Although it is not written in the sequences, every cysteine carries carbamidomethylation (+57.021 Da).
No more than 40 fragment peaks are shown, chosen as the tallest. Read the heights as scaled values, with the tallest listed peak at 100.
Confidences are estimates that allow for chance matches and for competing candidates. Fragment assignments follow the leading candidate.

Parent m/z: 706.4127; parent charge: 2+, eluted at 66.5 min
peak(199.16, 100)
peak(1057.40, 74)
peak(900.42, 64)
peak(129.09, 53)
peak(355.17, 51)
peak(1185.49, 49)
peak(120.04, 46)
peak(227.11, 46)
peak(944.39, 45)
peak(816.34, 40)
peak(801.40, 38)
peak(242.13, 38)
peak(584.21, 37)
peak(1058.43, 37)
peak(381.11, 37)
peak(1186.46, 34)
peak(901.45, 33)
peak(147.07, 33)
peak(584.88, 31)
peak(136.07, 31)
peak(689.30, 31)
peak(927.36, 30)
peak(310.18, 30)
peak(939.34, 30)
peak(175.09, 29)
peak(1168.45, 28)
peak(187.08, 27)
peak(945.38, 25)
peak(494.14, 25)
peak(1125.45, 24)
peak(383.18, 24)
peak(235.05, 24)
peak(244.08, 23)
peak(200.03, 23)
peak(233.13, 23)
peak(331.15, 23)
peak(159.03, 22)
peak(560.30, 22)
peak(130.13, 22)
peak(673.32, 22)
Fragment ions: 147.07 y1; 331.15 y3; 816.34 y7; 944.39 y8; 1057.40 y9; 1185.49 y10; 227.11 b2; 355.17 b3; 129.09 y1-18; 1168.45 y10-17; 199.16 a2; 945.38 y8 M+1; 1058.43 y9 M+1; 1186.46 y10 M+1
Match: IIQLQNELELAK
How sure: very strong, 99%
Theoretical neutral mass: 1410.8082 Da
Mass error: +1.9 ppm
Backbone bonds with an ion: 6 of 11
Precursor neutral mass: 1410.811 Da
Residues whose order the peaks leave open: N6-E9, L10-A11

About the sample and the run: The sample was prepared from Exaiptasia diaphana. Experimental condition: material: host tissue fraction (symbionts removed). The proteins were cleaved with trypsin. For these measurements the instrument was Orbitrap Fusion Lumos and fragmentation was done by HCD. Fragment m/z values are accurate only to about 0.5.